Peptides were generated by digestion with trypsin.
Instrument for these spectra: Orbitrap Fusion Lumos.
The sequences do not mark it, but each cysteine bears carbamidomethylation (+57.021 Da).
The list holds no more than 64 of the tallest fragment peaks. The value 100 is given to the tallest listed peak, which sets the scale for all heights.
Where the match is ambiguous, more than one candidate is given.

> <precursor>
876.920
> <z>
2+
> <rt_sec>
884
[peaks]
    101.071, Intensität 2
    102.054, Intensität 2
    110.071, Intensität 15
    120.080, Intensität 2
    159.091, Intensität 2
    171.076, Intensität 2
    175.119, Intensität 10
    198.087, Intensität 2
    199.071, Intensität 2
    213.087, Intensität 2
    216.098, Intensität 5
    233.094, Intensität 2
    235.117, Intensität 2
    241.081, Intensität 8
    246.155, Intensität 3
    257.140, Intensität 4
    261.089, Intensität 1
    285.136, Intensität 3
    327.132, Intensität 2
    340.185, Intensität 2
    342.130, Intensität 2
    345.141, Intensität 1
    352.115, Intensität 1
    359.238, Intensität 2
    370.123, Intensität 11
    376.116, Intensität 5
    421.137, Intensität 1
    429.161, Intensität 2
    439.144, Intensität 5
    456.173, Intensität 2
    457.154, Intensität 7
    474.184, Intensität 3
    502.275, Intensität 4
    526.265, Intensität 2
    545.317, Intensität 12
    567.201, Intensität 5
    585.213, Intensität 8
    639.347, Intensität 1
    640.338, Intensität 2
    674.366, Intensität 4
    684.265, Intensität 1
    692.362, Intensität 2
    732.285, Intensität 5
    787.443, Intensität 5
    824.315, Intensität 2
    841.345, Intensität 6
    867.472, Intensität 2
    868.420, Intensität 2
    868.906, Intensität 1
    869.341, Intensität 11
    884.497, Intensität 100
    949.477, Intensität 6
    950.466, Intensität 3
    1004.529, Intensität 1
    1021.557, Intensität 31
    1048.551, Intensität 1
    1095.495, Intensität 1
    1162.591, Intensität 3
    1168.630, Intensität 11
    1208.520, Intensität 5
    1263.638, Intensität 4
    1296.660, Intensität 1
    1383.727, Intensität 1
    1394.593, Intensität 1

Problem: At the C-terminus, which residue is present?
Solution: It is arginine (R).

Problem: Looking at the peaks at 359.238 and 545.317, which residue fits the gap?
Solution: Gap: 186.079 | Match: tryptophan (W) | Residue mass: 186.079

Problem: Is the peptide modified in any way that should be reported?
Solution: Reportable modification: yes; cyclisation to pyroglutamate on the N-terminus.

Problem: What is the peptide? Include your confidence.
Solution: [Gln->pyro-Glu]-QEESQFHPLEWLAR
Certainty: almost certain, 99%

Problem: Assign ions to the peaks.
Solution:
101.07  immonium Q
102.05  immonium E
110.07  immonium H
120.08  immonium F
159.09  immonium W
175.12  y(1)
198.09  internal SQ-H2O
213.09  a(2)
216.10  internal SQ
235.12  internal HP
241.08  b(2)
246.16  y(2)
257.14  internal FH-CO
285.14  internal FH
327.13  internal ESQ-H2O
340.19  internal PLE
342.13  a(3)
345.14  internal ESQ
352.12  b(3)-H2O
359.24  y(3)
370.12  b(3)
429.16  a(4)
439.14  b(4)-H2O
457.15  b(4)
474.18  internal EESQ
502.28  y(8)-H2O 2+
526.27  internal PLEW
545.32  y(4)
567.20  b(5)-H2O
585.21  b(5)
639.35  internal PLEWL
640.34  y(10)-NH3 2+
674.37  y(5)
692.36  y(11) 2+
732.29  b(6)
787.44  y(6)
841.35  a(7)
867.47  y(7)-NH3
869.34  b(7)
884.50  y(7)
1004.53  y(8)-NH3
1021.56  y(8)
1168.63  y(9)
1208.52  b(10)
1383.73  y(11)
1394.59  b(11)

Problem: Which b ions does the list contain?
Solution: b2, b3, b4, b5, b6, b7, b10 and b11.

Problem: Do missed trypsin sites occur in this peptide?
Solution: None were missed.

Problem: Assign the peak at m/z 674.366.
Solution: For m/z 674.366, the assignment is y(5): the last 5 residues (EWLAR), charge 1+.